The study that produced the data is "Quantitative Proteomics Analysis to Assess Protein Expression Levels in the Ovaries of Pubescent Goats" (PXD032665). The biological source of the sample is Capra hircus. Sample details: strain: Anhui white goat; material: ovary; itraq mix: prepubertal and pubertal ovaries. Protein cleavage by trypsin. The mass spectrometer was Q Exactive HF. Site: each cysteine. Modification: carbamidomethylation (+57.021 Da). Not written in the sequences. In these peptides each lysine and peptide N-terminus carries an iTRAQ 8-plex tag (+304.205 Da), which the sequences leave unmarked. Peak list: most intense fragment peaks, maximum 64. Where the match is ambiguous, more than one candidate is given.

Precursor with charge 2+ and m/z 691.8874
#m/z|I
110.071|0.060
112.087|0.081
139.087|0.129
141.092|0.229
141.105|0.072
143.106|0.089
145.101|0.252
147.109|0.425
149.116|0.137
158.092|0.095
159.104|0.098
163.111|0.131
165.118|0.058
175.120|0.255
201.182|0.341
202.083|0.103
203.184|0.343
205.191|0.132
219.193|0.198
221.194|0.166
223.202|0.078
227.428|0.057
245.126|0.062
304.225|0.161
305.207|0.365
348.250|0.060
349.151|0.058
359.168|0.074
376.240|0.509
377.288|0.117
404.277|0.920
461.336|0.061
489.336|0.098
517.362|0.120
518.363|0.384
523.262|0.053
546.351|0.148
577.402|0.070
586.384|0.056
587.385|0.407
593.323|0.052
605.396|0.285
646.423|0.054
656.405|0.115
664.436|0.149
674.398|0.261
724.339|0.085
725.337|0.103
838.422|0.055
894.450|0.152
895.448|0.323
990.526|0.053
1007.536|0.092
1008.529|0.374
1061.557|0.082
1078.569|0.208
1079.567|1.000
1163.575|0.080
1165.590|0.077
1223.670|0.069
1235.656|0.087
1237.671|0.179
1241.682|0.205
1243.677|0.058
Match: ALGLSNFNSR [probable, 90%]
Modified residues: only the fixed ones; Chemical formula: C53[13C]7H99N18[15N]O18; Monoisotopic mass: 1381.7621 Da; Precursor error: -1.3 ppm; Intensity explained: 15%; Bonds covered: 6 of 9; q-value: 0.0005
Assignments: y1 +R 175.120, y4 +FNS 523.262, y6 +SN 724.339, y8 +GL 894.450, y9 +L 1007.536, b2 +AL 489.336, b3 +G 546.351, y1-NH3 158.092, y2-NH3 245.126, y3-NH3 359.168, a1 348.250, a2 461.336, a3 518.363, imm R-NH3 112.087